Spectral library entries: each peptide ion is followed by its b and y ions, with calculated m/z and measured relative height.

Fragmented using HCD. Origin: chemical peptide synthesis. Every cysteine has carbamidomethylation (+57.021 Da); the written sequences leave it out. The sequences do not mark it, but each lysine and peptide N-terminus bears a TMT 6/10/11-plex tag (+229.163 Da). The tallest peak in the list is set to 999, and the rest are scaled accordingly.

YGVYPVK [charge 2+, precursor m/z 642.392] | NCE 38
376.276 649 y1
393.234 310 b1
450.255 460 b2
475.344 70 y2
549.323 619 b3
572.397 999 y3
712.387 400 b4
735.460 290 y4
809.440 20 b5
834.529 30 y5
891.550 120 y6
908.508 50 b6

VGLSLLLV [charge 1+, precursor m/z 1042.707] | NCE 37
231.170 220 y2
329.239 490 b1
386.260 669 b2
499.344 519 b3
586.376 999 b4
699.460 390 b5
812.544 130 b6

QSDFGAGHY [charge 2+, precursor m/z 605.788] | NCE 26
182.081 20 y1
319.140 190 y2
358.229 30 b1
376.162 90 y3
445.261 10 b2
447.199 20 y4
504.220 30 y5
515.251 629 b8^2+
560.288 270 b3
651.289 160 y6
707.356 50 b4
764.378 120 b5
835.415 290 b6
853.348 20 y8
892.436 999 b7
1029.495 10 b8

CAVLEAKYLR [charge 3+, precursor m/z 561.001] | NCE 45
175.119 999 y1
288.203 100 y2
390.201 599 b1
440.284 120 y5^2+
451.266 110 y3
461.238 839 b2
560.306 809 b3
610.882 30 y8^2+
615.868 230 b7^2+
646.400 90 y9^2+
673.390 330 b4
697.399 70 b8^2+
802.433 360 b5
873.470 160 b6
879.561 90 y5
1008.604 130 y6
1121.688 170 y7
1220.756 80 y8
1291.794 80 y9

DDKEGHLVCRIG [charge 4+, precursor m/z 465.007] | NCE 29
302.665 20 y5^2+
345.197 120 b1
359.207 80 y6^2+
380.873 609 b6^3+
409.245 120 b3^2+
418.568 210 b7^3+
427.737 60 y7^2+
451.591 80 b8^3+
456.248 180 y8^2+
460.224 50 b2
466.601 90 y10^3+
473.766 420 b4^2+
502.277 919 b5^2+
504.934 40 b9^3+
505.255 529 y4
556.968 10 b10^3+
570.806 999 b6^2+
604.324 579 y5
627.348 50 b7^2+
717.408 250 y6

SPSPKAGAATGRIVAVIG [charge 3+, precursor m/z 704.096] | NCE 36
189.123 285 y2
317.202 999 b1
478.302 285 b5^2+
478.798 143 y10^2+
513.821 285 b6^2+
514.317 285 y11^2+
542.332 285 b7^2+
577.850 285 b8^2+
613.369 285 b9^2+
805.501 571 y15^2+
897.544 999 y17^2+
912.049 285 b15^2+
961.583 285 b16^2+
1084.647 143 y12

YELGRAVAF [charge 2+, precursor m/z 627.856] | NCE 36
166.086 489 y1
237.123 408 y2
336.192 20 y3
393.234 387 b1
424.745 958 b5^2+
460.264 347 b6^2+
509.798 652 b7^2+
522.276 999 b2
545.316 550 b8^2+
563.330 102 y5
620.352 306 y6
635.360 836 b3
692.382 469 b4
733.436 938 y7
848.483 41 b5
862.478 714 y8
919.520 41 b6
1018.588 61 b7

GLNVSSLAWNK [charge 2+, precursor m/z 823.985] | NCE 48
287.192 929 b1
376.276 340 y1
400.276 519 b2
490.319 230 y2
514.319 999 b3
613.387 250 b4
676.398 110 y3
700.419 260 b5
747.435 70 y4
787.451 260 b6
860.519 10 y5
900.535 90 b7
947.551 10 y6
971.572 60 b8
1034.583 20 y7

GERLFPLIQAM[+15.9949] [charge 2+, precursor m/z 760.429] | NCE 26
166.053 220 y1
237.090 320 y2
365.149 140 y3
416.234 30 b2
416.748 30 b5^2+
465.274 40 b6^2+
478.233 50 y4
521.816 120 b7^2+
572.335 50 b3
578.358 290 b8^2+
642.387 989 b9^2+
677.906 999 b10^2+
685.419 90 b4
688.370 250 y6
832.488 340 b5
835.438 30 y7
1042.625 190 b7
1104.623 30 y9
1155.709 490 b8
1283.767 280 b9
1354.804 90 b10